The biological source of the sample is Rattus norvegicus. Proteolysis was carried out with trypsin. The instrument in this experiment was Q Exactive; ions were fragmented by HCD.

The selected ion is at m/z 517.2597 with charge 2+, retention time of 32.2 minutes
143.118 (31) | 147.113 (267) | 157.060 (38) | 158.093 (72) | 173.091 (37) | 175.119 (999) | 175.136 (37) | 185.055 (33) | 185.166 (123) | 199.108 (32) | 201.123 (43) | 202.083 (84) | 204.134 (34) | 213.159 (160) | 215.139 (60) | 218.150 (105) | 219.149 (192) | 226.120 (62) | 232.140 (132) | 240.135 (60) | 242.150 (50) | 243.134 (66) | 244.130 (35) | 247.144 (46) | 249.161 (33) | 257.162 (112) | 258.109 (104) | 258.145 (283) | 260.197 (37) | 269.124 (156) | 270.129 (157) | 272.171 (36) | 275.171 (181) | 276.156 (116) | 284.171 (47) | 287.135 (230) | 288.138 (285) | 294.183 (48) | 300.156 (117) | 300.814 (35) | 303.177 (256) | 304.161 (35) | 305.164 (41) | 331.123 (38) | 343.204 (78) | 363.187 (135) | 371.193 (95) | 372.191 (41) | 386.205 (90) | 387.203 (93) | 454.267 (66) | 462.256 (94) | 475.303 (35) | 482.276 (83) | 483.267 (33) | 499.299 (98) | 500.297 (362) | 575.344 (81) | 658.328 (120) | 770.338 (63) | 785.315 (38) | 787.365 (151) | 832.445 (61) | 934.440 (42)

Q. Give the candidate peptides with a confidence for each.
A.
1. SNEQIVSEK (99%)

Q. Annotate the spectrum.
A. 147.113 -> y1 | 185.055 -> b2-NH3 | 202.083 -> b2 | 258.145 -> y2-H2O | 276.156 -> y2 | 331.123 -> b3 | 343.204 -> y6-H2O^2 | 363.187 -> y3 | 462.256 -> y4 | 575.344 -> y5 | 832.445 -> y7